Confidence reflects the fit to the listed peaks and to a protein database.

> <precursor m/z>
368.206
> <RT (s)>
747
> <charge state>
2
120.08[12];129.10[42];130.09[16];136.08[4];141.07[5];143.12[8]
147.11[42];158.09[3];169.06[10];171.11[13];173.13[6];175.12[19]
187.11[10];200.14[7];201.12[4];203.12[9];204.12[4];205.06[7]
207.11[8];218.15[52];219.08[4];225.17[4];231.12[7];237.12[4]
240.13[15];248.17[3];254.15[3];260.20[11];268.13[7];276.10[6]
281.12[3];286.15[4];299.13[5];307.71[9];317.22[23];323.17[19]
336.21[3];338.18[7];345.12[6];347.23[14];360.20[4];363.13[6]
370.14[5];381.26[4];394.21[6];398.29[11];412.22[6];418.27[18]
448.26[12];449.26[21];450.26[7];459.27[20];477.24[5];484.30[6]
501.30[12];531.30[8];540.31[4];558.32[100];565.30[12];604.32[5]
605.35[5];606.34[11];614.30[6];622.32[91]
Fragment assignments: {"y1-H2O+": 129.10, "y1-NH3+": 130.09, "a2+": 143.12, "y1+": 147.11, "b2+": 171.11, "y4-NH3++": 201.12, "b3-CH4SO+": 254.15, "y2+": 260.20, "int. GM[+15.9949]A": 276.10, "precursor-CH4SO++": 336.21, "y3+": 347.23, "int. GM[+15.9949]AS": 363.13, "b5-CH4SO+": 412.22, "y4+": 418.27, "y5-CH4SO+": 501.30, "y6-CH4SO+": 558.32, "y5+": 565.30, "y6-H2O+": 604.32, "y6+": 622.32}
Best hit: IGM[+15.9949]ASLK, firm, 99%
PTMs: oxidation on M3
Elemental formula: C31H58N8O10S
Bonds covered: 6 of 6
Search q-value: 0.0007
Precursor neutral mass: 734.397 Da
Order taken from the database: none

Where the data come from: The sample under study is from Mus musculus. Sample details: material: kidney; time: adult; extract: 80S ribosome (monosome) proteins. enzyme=trypsin. The peptide ions were fragmented by HCD; the mass spectrometer was Orbitrap Fusion Lumos.